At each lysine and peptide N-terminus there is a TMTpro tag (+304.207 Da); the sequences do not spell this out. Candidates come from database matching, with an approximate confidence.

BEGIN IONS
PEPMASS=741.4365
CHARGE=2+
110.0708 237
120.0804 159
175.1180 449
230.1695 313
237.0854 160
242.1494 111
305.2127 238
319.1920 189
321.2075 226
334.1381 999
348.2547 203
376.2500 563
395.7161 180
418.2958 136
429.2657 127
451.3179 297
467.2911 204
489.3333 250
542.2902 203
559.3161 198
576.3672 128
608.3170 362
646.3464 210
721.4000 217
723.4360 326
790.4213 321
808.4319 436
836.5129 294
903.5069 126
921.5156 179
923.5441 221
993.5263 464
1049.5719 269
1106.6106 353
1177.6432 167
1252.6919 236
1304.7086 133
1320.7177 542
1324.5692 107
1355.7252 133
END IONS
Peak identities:
175.1180	y1
559.3161	y5
646.3464	y6
993.5263	y9
1106.6106	y10
376.2500	b1
489.3333	b2
576.3672	b3
723.4360	b4
836.5129	b5
923.5441	b6
542.2902	y5-NH3
348.2547	a1
120.0804	imm(F)
305.2127	whole tag
Candidates:
1) ALSFLSPSLSR | almost certain
Modified residues: only the fixed ones
Chemical formula: C61[13C]7H113N15[15N]2O19
Theoretical neutral mass: 1480.8574 Da
Mass error: +0.7 ppm
Intensity explained: 40%
Cleavages seen: 7 of 10
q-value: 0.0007
Protein match: Cytochrome P450 4B1 (Cyp4b1, Q64462)
Precursor neutral mass: 1480.858 Da
Order taken from the database: P7-S10

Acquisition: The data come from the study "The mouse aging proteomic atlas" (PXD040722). Sample: Mus musculus. Sample conditions: strain: C57BL/6J; genotype: wild type; mixed in run: ages 6, 15, 24 and 30 months. Digest: trypsin. Acquired on Orbitrap Fusion Lumos.